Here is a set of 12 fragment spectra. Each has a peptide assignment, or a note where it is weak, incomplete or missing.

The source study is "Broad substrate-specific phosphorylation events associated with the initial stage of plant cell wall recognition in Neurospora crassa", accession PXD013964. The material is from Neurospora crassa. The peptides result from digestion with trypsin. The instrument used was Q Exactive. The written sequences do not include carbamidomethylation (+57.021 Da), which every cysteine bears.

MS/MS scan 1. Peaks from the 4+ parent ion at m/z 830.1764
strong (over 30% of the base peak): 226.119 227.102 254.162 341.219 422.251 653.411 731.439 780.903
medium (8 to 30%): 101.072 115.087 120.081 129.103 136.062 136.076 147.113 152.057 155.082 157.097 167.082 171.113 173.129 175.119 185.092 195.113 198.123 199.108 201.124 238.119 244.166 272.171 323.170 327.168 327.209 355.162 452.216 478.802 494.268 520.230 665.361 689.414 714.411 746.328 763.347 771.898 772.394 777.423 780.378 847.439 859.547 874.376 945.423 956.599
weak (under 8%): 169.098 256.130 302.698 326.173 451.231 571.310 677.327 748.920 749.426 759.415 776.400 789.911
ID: LGLGLQAVWQRQGLTQGPDTAIS(+79.97)YFARYK, 15%; LGLGLQAVWQRQGLT(+79.97)QGPDTAISYFARYK, 15%; LGLGLQAVWQRQGLTQGPDTAISY(+79.97)FARYK, 15%; LGLGLQAVWQRQGLTQGPDT(+79.97)AISYFARYK, 5%; another sequence or form, 50%
Interpreted peaks for the first candidate:
imm Q: 101.072
imm F: 120.081
y(1)-H2O: 129.103
imm Y: 136.076
y(1): 147.113
b(2): 171.113
b(4): 341.219
y(6): 847.439

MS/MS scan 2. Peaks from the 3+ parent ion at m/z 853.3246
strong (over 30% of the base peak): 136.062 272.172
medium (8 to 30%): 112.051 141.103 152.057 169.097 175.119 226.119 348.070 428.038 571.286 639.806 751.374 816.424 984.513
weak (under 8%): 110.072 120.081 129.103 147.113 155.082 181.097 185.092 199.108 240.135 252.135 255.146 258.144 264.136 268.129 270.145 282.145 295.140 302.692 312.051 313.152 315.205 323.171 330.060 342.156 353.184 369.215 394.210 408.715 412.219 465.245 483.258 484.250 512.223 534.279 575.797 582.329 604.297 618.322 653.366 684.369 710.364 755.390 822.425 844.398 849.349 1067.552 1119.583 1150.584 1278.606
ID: GFHSTPAASGDEDS(+79.97)DCCLSPDPR, 35%; GFHST(+79.97)PAASGDEDSDCCLSPDPR, 25%; GFHS(+79.97)TPAASGDEDSDCCLSPDPR, 15%; GFHSTPAAS(+79.97)GDEDSDCCLSPDPR, 10%
Protein match: Serine/threonine-protein kinase psk1 (stk-11, V5IPI0)
Location: 15-37
Interpreted peaks for the first candidate:
imm H: 110.072
imm F: 120.081
y(1): 175.119
internal PAA: 240.135
internal TPA-H2O: 252.135
y(2)-NH3: 255.146
internal TPA: 270.145
y(2): 272.172
b(3): 342.156
y(4): 484.250
b(5)-H2O: 512.223
y(5): 571.286
y(6): 684.369
y(7): 844.398

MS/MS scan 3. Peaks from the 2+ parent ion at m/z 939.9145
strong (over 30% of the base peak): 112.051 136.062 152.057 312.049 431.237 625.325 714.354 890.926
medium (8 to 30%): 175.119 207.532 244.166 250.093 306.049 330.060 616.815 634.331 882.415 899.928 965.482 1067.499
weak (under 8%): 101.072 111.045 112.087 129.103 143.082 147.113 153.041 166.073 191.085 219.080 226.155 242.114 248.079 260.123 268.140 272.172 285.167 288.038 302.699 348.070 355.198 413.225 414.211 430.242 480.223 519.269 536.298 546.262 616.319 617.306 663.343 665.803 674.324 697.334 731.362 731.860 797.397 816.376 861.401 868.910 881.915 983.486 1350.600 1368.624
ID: SMTPDQRPAT(+79.97)PADQQR, 99%
Modifications: phosphorylation on T10
Explained intensity: 37%
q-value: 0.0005
Protein match: CCCH zinc finger and SMR domain-containing protein (NCU07418, Q7S1F5)
Location: 265-280
Stretches of unproven order: S1-M2, T3-D5, Q6-R7, P8-T10
Interpreted peaks:
imm Q: 101.072
imm R-NH3: 112.087
y(1): 175.119
a(2): 191.085
b(2): 219.080
y(2)-H2O: 285.167
y(3)-H2O: 413.225
y(3)-NH3: 414.211
y(3): 431.237
y(4): 546.262
y(5): 617.306
y(11)-H3PO4++: 625.325
y(11)-NH3++: 665.803
y(11)++: 674.324
y(6)-NH3: 697.334
y(6): 714.354
y(13)-H3PO4++: 731.362
y(13)-H3PO4++ iso1: 731.860
y(7)-H3PO4: 797.397
b(7): 816.376
precursor-H3PO4++: 890.926
y(9)-H3PO4: 965.482
b(10)-H3PO4: 1067.499
b(13)-H3PO4: 1350.600

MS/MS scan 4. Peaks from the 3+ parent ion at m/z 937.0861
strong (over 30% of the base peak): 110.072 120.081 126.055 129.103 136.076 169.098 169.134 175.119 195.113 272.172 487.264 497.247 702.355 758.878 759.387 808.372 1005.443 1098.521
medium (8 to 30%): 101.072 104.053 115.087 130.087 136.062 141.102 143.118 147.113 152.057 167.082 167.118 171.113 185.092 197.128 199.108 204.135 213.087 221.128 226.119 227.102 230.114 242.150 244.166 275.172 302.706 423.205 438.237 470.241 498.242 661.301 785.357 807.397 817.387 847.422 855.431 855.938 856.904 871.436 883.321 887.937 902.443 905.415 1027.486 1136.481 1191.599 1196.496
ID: LQPS(+79.97)PAYYPPPPDGLMGMDSQPSQR, 90%
Modifications: phosphorylation on S4
Explained intensity: 27%
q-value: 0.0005
Protein match: Protein kinase Yak1 (prk-2, Q7SBT7)
Location: 866-890
Stretches of unproven order: L1-Q2, P3-Y8, P11-L15, G17-M18, S20-Q21, P22-Q24
Interpreted peaks:
imm Q: 101.072
imm M: 104.053
imm Y: 136.076
y(1): 175.119
b(2): 242.150
y(4)-NH3: 470.241
y(4): 487.264
y(6): 702.355
y(15)++: 808.372
y(7): 817.387
y(16)++: 856.904
b(8)-H3PO4: 902.443
y(17)++: 905.415
y(9): 1005.443
y(10): 1136.481

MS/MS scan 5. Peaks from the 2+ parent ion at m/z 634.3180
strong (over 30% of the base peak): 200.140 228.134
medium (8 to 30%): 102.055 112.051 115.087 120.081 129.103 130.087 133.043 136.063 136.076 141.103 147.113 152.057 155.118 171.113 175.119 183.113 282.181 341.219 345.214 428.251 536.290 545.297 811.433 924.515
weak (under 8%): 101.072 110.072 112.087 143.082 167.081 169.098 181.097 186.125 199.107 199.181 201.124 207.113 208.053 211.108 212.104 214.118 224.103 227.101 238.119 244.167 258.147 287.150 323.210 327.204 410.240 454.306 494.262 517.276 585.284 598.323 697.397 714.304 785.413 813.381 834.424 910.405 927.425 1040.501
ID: NLLNVSTT(+79.97)PTK, 85%; NLLNVS(+79.97)TTPTK, 10%
Modifications: phosphorylation on T8
Explained intensity: 48%
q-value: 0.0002
Protein match: non-specific serine/threonine protein kinase (prk-9, V5INC1)
Location: 321-331
Stretches of unproven order: N1-L2, S6-T8, P9-T10
Interpreted peaks for the first candidate:
y(1)-H2O: 129.103
y(1)-NH3: 130.087
y(1): 147.113
internal PT-CO: 171.113
internal PT-H2O: 181.097
internal NV-CO: 186.125
internal PT: 199.107
a(2): 200.140
b(2)-NH3: 211.108
internal NV: 214.118
b(2): 228.134
b(3)-H2O: 323.210
y(3)-H2O: 327.204
b(3): 341.219
y(3): 345.214
y(4)-H3PO4: 428.251
y(6): 714.304
y(7): 813.381
y(8)-NH3: 910.405
y(8): 927.425
y(9): 1040.501

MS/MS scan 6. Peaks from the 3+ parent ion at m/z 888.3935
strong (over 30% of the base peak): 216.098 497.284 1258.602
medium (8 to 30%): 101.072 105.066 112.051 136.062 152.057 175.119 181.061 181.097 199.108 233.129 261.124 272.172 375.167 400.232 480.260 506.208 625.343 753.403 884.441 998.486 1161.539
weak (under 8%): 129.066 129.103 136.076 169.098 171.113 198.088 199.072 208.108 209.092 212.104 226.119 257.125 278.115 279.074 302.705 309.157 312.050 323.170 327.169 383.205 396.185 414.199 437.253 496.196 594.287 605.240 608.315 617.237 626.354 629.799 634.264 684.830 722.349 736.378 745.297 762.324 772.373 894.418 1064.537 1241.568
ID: SQPTPTQS(+79.97)AGNGAQPYNMQQPPQR, 45%; SQPTPT(+79.97)QSAGNGAQPYNMQQPPQR, 35%; SQPT(+79.97)PTQSAGNGAQPYNMQQPPQR, 10%
Protein match: non-specific serine/threonine protein kinase (ck-1b, V5IKR9)
Location: 383-406
Interpreted peaks for the first candidate:
imm Q: 101.072
internal AG: 129.066
imm Y: 136.076
internal PT-CO: 171.113
y(1): 175.119
internal PT-H2O: 181.097
b(2)-H2O: 198.088
b(2)-NH3: 199.072
internal PT: 199.108
b(2): 216.098
internal QP: 226.119
internal PY-CO: 233.129
internal QQ: 257.125
internal PY: 261.124
internal YN: 278.115
internal QPT-H2O: 309.157
internal QPP: 323.170
internal QPT: 327.169
internal PYN: 375.167
y(3)-NH3: 383.205
b(4)-H2O: 396.185
y(3): 400.232
b(4): 414.199
y(4)-NH3: 480.260
y(4): 497.284
internal PYNM: 506.208
b(6)-H2O: 594.287
y(5)-NH3: 608.315
y(5): 625.343
y(10)++: 629.799
internal PYNMQ: 634.264
b(7)-H2O: 722.349
y(6)-NH3: 736.378
y(6): 753.403
internal PYNMQQ: 762.324
y(7): 884.441
y(8): 998.486
y(9): 1161.539
y(10)-NH3: 1241.568
y(10): 1258.602

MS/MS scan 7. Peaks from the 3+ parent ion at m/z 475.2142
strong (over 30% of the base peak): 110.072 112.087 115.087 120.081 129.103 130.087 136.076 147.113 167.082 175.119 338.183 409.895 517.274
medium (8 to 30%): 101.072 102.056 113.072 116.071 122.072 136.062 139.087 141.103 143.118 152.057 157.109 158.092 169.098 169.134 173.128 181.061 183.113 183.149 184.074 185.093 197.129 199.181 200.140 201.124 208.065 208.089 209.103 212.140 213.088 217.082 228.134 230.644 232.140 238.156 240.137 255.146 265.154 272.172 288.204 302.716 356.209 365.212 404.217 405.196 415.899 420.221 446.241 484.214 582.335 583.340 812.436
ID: RFRS(+79.97)LS(+79.97)PTSGR, 99%
Modifications: phosphorylation on S4 and phosphorylation on S6
Explained intensity: 26%
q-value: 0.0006
Protein match: RSC complex subunit Sfh1 (NCU07893, Q7S883)
Location: 495-505
Stretches of unproven order: R1-R3, S4-S6, T8-S9
Interpreted peaks:
imm R-NH3: 112.087
imm F: 120.081
y(1)-H2O: 157.109
y(1)-NH3: 158.092
y(1): 175.119
b(3)++: 230.644
y(2): 232.140
b(4)-H3PO4++: 265.154
b(6)-H3PO4++: 405.196
y(4): 420.221
y(5): 517.274

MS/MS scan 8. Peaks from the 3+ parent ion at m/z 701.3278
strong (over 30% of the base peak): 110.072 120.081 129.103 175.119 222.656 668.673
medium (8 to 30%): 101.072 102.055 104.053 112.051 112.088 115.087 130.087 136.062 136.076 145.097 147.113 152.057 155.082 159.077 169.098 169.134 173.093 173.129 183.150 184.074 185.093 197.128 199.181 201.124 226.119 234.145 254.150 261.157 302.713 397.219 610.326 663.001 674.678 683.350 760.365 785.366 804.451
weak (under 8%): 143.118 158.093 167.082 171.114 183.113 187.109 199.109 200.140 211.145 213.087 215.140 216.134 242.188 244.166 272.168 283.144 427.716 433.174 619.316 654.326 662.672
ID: MPTRTES(+79.97)PLSEFSDLRR, 60%; MPT(+79.97)RTESPLSEFSDLRR, 15%; MPTRT(+79.97)ESPLSEFSDLRR, 10%
Protein match: non-specific serine/threonine protein kinase (stk-12, Q7S2I4)
Location: 571-587
Interpreted peaks for the first candidate:
imm E: 102.055
imm M: 104.053
imm R-NH3: 112.088
imm F: 120.081
y(1)-NH3: 158.093
y(1): 175.119
y(3)++: 222.656
y(6)++: 397.219
b(7)-H2O++: 433.174
y(10)++: 610.326
precursor-H3PO4+++: 668.673
b(7)-H3PO4: 785.366

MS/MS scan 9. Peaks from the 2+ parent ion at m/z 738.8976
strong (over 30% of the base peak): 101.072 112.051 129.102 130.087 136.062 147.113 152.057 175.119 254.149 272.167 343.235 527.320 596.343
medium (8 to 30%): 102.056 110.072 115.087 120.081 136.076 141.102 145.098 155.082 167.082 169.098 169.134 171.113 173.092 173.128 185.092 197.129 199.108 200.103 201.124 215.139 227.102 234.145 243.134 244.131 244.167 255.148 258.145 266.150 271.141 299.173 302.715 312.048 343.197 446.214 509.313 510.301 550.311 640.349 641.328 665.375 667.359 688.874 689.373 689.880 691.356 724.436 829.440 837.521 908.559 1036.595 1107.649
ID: ATVAQALKS(+79.97)PSPVK, 99%
Modifications: phosphorylation on S9
Explained intensity: 39%
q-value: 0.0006
Protein match: Erythromycin esterase (NCU00222, U9W362)
Location: 500-513
Stretches of unproven order: A1-T2, V3-A4, Q5-S9, P10-S11, P12-V13
Interpreted peaks:
imm Q: 101.072
y(1)-H2O: 129.102
y(1)-NH3: 130.087
a(2): 145.098
y(1): 147.113
b(2)-H2O: 155.082
b(2): 173.092
a(3): 244.167
b(3)-H2O: 254.149
internal AQA: 271.141
internal VAQ: 299.173
b(4): 343.197
y(3): 343.235
y(5)-H2O: 509.313
y(5): 527.320
y(6)-H3PO4: 596.343
y(7)-H3PO4: 724.436
y(8)-H3PO4: 837.521
y(9)-H3PO4: 908.559
y(11)-H3PO4: 1107.649

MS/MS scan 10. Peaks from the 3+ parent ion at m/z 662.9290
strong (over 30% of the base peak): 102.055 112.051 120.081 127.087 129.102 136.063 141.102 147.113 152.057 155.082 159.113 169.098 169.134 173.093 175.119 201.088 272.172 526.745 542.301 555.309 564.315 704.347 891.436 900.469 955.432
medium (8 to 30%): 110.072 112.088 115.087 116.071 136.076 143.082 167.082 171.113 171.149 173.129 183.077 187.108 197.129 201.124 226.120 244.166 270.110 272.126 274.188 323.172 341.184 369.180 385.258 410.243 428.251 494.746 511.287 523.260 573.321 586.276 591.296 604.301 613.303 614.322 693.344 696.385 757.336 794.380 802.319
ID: SGSQGM(+15.99)S(+79.97)FGPPTSM(+15.99)FNSR, 40%; SGS(+79.97)QGM(+15.99)SFGPPTSM(+15.99)FNSR, 30%; S(+79.97)GSQGM(+15.99)SFGPPTSM(+15.99)FNSR, 25%
Protein match: MIF4G domain-containing protein (NCU07868, U9WGE0)
Location: 1453-1470
Interpreted peaks for the first candidate:
imm R-NH3: 112.088
imm F: 120.081
y(1): 175.119
y(9)-CH4SO++: 494.746
y(4): 523.260
y(9)++: 526.745
y(6): 757.336
y(7)-CH4SO: 794.380
y(8)-CH4SO: 891.436
y(8): 955.432

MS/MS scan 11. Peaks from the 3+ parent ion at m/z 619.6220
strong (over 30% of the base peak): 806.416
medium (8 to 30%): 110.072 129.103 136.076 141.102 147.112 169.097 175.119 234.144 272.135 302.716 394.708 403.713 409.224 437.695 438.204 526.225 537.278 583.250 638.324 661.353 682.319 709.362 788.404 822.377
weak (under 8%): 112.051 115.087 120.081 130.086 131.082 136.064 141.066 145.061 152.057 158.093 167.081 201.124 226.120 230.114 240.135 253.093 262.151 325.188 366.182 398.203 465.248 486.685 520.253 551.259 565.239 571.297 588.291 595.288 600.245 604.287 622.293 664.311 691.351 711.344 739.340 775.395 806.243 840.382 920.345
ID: SGSGS(+79.97)PAGVGTLPATQFSR, 85%; SGS(+79.97)GSPAGVGTLPATQFSR, 10%
Modifications: phosphorylation on S5
Explained intensity: 55%
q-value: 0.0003
Protein match: Uncharacterized protein (NCU07191, Q7RZ13)
Location: 732-750
Stretches of unproven order: S1-G2, S3-L12
Interpreted peaks for the first candidate:
imm F: 120.081
internal PA-CO: 141.102
b(2): 145.061
y(1)-NH3: 158.093
internal PA: 169.097
y(1): 175.119
internal PAG: 226.120
internal TQ: 230.114
y(2): 262.151
internal PAGV: 325.188
y(7)-H2O++: 394.708
internal PATQ: 398.203
y(7)++: 403.713
y(3): 409.224
y(4)-NH3: 520.253
b(7)-H3PO4: 526.225
y(4): 537.278
b(8)-H3PO4: 583.250
y(5): 638.324
b(9)-H3PO4: 682.319
y(6)-H2O: 691.351
y(6): 709.362
b(10)-H3PO4: 739.340
y(7)-H2O: 788.404
y(7): 806.416
b(11)-H3PO4: 840.382
b(11)-H2O: 920.345

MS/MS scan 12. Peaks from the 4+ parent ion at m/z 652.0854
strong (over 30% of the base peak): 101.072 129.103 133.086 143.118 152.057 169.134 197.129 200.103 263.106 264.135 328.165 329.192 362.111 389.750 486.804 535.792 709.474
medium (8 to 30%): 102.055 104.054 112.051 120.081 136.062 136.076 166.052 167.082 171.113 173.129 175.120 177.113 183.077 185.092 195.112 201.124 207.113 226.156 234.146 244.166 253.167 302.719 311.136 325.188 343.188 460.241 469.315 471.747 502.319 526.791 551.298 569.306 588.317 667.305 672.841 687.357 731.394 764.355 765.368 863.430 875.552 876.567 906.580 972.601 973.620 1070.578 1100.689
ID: AQQPPPSSSQTVMPVPPS(+79.97)PVIRPK, 90%
Modifications: phosphorylation on S18
Explained intensity: 43%
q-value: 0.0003
Protein match: non-specific serine/threonine protein kinase (stk-31, Q7S6A6)
Location: 564-587
Stretches of unproven order: A1-Q2, P4-V15, P16-S18, P19-R22, P23-K24
Interpreted peaks:
imm Q: 101.072
imm M: 104.054
y(1)-H2O: 129.103
b(2)-NH3: 183.077
b(2): 200.103
y(2)-H2O: 226.156
y(2): 244.166
b(3)-NH3: 311.136
b(3): 328.165
internal PPS(+79.97): 362.111
y(7)-H3PO4++: 389.750
y(9)-H3PO4++: 486.804
y(9)-H2O++: 526.791
y(9)++: 535.792
y(6): 709.474
y(8)-H3PO4: 875.552
y(9)-H3PO4: 972.601
y(9): 1070.578